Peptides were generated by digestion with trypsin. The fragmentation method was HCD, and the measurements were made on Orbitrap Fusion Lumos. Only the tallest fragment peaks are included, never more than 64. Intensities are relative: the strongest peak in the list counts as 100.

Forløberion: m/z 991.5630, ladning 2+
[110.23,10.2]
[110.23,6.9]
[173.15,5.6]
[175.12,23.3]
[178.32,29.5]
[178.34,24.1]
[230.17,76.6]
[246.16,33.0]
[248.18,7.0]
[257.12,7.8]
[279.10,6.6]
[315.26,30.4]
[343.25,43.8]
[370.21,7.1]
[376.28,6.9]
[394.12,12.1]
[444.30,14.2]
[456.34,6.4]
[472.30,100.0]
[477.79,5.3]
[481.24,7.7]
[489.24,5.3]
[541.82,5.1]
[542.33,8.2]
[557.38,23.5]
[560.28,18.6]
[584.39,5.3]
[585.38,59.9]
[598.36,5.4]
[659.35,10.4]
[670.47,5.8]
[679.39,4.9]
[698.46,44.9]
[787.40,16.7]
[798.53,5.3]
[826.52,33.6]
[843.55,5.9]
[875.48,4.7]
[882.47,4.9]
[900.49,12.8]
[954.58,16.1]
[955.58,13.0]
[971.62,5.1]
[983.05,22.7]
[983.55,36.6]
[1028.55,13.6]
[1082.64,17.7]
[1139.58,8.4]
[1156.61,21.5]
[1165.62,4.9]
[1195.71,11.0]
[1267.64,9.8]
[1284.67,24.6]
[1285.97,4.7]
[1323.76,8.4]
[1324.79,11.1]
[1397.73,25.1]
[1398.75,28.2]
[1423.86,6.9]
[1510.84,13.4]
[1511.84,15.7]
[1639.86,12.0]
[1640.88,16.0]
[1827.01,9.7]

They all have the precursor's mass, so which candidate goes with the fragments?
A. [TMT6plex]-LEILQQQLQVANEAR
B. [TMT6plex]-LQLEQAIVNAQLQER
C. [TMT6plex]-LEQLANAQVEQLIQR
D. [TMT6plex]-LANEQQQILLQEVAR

Answer: A, [TMT6plex]-LEILQQQLQVANEAR.

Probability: 99%
Assigned peaks: 175.12 = y1, 230.17 = whole tag, 246.16 = y2, 257.12 = int(QQ), 315.26 = a1, 343.25 = b1, 370.21 = int(LQQ), 444.30 = a2, 472.30 = b2, 489.24 = y4, 557.38 = a3, 560.28 = y5, 585.38 = b3, 659.35 = y6, 670.47 = a4, 698.46 = b4, 787.40 = y7, 798.53 = a5, 826.52 = b5, 882.47 = y8-H2O, 900.49 = y8, 954.58 = b6, 983.05 = precursor-NH3^2, 983.55 = precursor-NH3^2+i, 1028.55 = y9, 1082.64 = b7, 1139.58 = y10-NH3, 1156.61 = y10, 1195.71 = b8, 1267.64 = y11-NH3, 1284.67 = y11, 1323.76 = b9, 1397.73 = y12, 1510.84 = y13, 1511.84 = y13+i, 1639.86 = y14, 1640.88 = y14+i